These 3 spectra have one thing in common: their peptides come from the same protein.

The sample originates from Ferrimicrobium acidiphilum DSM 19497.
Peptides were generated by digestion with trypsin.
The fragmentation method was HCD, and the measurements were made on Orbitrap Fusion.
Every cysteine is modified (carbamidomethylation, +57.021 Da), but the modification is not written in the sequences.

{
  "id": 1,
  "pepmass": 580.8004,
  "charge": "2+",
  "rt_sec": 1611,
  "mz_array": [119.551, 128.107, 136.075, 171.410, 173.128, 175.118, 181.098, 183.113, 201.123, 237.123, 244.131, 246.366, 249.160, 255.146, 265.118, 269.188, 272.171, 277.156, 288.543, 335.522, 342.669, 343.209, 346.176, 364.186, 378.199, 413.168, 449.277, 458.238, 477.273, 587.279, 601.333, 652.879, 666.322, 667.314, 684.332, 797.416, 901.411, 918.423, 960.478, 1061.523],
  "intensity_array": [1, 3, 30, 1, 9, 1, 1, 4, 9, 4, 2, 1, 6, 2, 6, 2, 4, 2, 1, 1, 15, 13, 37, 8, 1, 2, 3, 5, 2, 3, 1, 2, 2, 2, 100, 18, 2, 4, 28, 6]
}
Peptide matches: {"VTYLPQ(deam)DAPR": "99%"}
Peak assignments:
mz,ion
136.075,Imm-Y
173.128,a2
175.118,y1
183.113,b2-18
201.123,b2
237.123,internal-TY-28
249.160,internal-YL-28
255.146,y2-17
265.118,internal-TY
272.171,y2
277.156,internal-YL
342.669,y6(2+)
343.209,y3
346.176,b3-18
364.186,b3
413.168,internal-PQ(deam)DA
449.277,a4
458.238,y4
477.273,b4
587.279,y5
666.322,y6-18
684.332,y6
797.416,y7
960.478,y8
1061.523,y9

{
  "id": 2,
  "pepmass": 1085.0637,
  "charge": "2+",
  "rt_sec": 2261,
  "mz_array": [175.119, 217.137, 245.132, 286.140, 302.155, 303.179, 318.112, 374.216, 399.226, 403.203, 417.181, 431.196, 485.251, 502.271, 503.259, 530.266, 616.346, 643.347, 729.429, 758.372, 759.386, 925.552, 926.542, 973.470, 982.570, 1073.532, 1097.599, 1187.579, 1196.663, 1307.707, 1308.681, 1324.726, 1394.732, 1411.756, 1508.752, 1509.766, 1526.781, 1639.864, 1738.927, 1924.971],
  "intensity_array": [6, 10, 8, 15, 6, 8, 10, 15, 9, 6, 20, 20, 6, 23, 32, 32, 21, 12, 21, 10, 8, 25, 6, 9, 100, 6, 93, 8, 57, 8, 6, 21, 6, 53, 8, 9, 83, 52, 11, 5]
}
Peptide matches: {"IMGEVIDSQVDGPVLIEAGAR": "99%"}
Peak assignments:
mz,ion
175.119,y1
217.137,a2
245.132,b2
286.140,internal-GEV
302.155,b3
303.179,y3
318.112,internal-MGE
374.216,y4
399.226,internal-GEVI
403.203,a4
417.181,internal-MGEV
431.196,b4
485.251,y5-18
502.271,a5
503.259,y5
530.266,b5
616.346,y6
643.347,b6
729.429,y7
758.372,b7
925.552,y9
973.470,b9
982.570,y10
1097.599,y11
1187.579,b11
1196.663,y12
1307.707,y13-17
1324.726,y13
1394.732,y14-17
1411.756,y14
1508.752,y15-18
1509.766,y15-17
1526.781,y15
1639.864,y16
1738.927,y17

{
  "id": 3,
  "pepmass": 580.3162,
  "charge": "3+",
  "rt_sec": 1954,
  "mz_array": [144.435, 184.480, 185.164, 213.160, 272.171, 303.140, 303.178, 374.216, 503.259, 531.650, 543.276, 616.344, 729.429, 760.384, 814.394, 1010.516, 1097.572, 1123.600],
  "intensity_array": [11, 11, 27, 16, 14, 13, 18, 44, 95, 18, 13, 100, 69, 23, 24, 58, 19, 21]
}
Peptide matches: {"VIDSQVDGPVLIEAGAR": "99%"}
Peak assignments:
mz,ion
185.164,a2
213.160,b2
303.178,y3
374.216,y4
503.259,y5
543.276,b5
616.344,y6
729.429,y7
814.394,b8
1010.516,b10
1123.600,b11

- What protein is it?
  Glucose-1-phosphate thymidylyltransferase (rmlA, A0A0D8FY68).

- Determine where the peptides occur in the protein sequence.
  VTYLPQDAPR (74-83), IMGEVIDSQVDGPVLIEAGAR (244-264), VIDSQVDGPVLIEAGAR (248-264).

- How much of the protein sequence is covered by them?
  Coverage = 31/355 residues = 9%.